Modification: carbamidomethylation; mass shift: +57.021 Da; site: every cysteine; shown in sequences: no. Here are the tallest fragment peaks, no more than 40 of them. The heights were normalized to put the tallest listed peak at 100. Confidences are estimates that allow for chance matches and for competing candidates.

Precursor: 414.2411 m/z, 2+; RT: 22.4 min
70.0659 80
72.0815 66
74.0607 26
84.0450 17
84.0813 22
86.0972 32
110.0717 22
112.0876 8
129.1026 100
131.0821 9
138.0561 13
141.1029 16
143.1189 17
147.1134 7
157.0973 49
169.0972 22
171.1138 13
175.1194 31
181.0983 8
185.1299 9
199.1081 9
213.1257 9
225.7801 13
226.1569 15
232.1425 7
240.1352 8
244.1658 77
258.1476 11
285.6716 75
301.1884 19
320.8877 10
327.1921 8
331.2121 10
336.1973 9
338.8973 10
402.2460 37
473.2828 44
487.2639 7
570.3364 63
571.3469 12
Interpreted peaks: y1 at 175.1194; y2 at 232.1425; y3 at 331.2121; y4 at 402.2460; y5 at 473.2828; y6 at 570.3364; y6²⁺ at 285.6716; y7²⁺ at 336.1973; b2 at 157.0973; b3 at 258.1476; y7-H2O²⁺ at 327.1921; b3-H2O at 240.1352; a2 at 129.1026; int. PA-CO at 141.1029; int. AV-CO at 143.1189; int. PA at 169.0972; int. AV at 171.1138; int. TP-H2O at 181.0983; int. TP at 199.1081; imm P at 70.0659; imm V at 72.0815; imm T at 74.0607; imm R-NH3 at 112.0876
Call: GVTPAAVGR
ID confidence: 99%
Modified residues: none; Calculated monoisotopic mass: 826.4661 Da; Observed mass: 826.468 Da; Order taken from the database: G1-V2

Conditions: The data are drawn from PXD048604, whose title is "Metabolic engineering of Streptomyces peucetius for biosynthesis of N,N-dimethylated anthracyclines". organism=Streptomyces peucetius subsp. caesius. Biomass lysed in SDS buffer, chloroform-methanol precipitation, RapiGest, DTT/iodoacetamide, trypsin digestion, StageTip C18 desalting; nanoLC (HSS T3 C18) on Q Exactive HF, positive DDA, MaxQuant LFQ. Proteins were digested with trypsin. Instrument used: Q Exactive HF. Fragmentation used: HCD.